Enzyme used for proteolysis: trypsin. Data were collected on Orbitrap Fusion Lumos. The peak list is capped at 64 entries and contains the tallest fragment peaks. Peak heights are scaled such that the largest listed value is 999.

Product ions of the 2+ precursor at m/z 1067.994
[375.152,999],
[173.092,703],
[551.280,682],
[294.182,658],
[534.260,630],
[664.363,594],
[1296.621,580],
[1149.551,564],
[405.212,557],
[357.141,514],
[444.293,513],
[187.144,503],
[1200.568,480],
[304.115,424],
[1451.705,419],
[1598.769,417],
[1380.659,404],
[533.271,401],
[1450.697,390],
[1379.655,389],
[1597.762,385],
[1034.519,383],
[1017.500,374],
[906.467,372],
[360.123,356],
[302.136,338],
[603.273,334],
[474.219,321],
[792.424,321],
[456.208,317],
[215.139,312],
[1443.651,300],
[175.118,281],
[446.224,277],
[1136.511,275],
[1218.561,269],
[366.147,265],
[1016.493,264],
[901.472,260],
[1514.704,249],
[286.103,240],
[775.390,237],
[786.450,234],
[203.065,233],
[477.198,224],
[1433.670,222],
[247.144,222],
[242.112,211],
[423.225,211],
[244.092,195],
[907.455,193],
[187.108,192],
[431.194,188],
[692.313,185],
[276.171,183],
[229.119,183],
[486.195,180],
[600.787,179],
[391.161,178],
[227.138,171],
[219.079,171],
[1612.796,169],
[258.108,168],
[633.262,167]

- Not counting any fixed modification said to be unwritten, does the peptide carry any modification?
  Yes, this peptide has deamidation on N4 and oxidation on M8.

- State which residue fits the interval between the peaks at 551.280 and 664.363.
  The interval measures 113.083 and matches leucine or isoleucine (L/I), residue mass 113.084.

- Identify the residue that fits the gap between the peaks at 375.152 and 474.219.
  The interval measures 99.067 and matches valine (V), residue mass 99.068.

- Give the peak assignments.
  294.182 [y2], 423.225 [y3], 551.280 [y4], 664.363 [y5], 792.424 [y6], 906.467 [y7], 1034.519 [y8], 1149.551 [y9], 1296.621 [y10], 1443.651 [y11], 1514.704 [y12], 173.092 [b2], 375.152 [b4], 474.219 [b5], 692.313 [b7], 276.171 [y2-H2O], 405.212 [y3-H2O], 533.271 [y4-H2O], 534.260 [y4-NH3], 775.390 [y6-NH3], 1017.500 [y8-NH3], 1379.655 [y11-CH4SO], 1450.697 [y12-CH4SO], 1597.762 [y13-CH4SO], 242.112 [b3-H2O], 357.141 [b4-H2O], 456.208 [b5-H2O], 603.273 [b6-H2O], 446.224 [a5], 203.065 [int. SN[+0.9840]], 219.079 [int. AM[+15.9949]], 244.092 [int. DQ], 247.144 [int. VF], 258.108 [int. QE], 286.103 [int. TSN[+0.9840]-H2O], 302.136 [int. SN[+0.9840]V], 304.115 [int. TSN[+0.9840]], 366.147 [int. FAM[+15.9949]], 391.161 [int. FDQ], 486.195 [int. DQNQ], 1380.659 [y11-CH4SO iso1], 1451.705 [y12-CH4SO iso1], 1598.769 [y13-CH4SO iso1]

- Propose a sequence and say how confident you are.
    ATSN[+0.9840]VFAM[+15.9949]FDQNQIQEFK - very strong, 99%